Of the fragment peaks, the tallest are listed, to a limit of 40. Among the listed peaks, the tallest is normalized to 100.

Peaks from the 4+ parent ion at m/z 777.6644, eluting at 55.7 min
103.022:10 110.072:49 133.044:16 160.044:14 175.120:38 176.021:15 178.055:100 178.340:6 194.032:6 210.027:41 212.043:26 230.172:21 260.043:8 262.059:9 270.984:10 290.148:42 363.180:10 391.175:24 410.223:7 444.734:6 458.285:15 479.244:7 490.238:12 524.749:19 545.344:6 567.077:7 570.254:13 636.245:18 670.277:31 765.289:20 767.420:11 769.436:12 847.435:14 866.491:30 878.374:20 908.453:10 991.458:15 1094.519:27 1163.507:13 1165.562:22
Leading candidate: (+229.16)-K(+100.02)PVDEYK(+229.16)DC(+57.02)HLAQVPSHTVVAR
Reliability: 0.40
Precursor neutral mass: 3106.628 Da
What each peak is:
103.022 10 ?
110.072 49 imm H
133.044 16 imm C(cam)
160.044 14 ?
175.120 38 y1
176.021 15 ?
178.055 100 ?
178.340 6 ?
194.032 6 ?
210.027 41 ?
212.043 26 ?
230.172 21 whole tag
260.043 8 ?
262.059 9 ?
270.984 10 ?
290.148 42 ?
363.180 10 ?
391.175 24 ?
410.223 7 ?
444.734 6 ?
458.285 15 b1
479.244 7 ?
490.238 12 ?
524.749 19 ?
545.344 6 y5
567.077 7 ?
570.254 13 ?
636.245 18 ?
670.277 31 ?
765.289 20 ?
767.420 11 b8(2+)
769.436 12 b4
847.435 14 b9(2+)
866.491 30 y8
878.374 20 ?
908.453 10 ?
991.458 15 ?
1094.519 27 ?
1163.507 13 ?
1165.562 22 ?

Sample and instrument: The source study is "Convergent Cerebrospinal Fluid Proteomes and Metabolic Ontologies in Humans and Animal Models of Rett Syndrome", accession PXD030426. Species listed for the study: Homo sapiens and Rattus norvegicus. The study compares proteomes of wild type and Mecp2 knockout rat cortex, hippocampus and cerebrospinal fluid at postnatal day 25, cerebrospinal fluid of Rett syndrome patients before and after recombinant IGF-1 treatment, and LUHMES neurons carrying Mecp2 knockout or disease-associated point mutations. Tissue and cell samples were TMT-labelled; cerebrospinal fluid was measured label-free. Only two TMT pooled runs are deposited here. Tissue lysed in 8 M urea Tris buffer with protease and phosphatase inhibitors, trypsin digested overnight, TMT labelled and pooled; analysed on Orbitrap Fusion Lumos. Proteolytic enzyme: trypsin. Fragmentation was carried out by HCD, with Orbitrap Fusion Lumos as the instrument.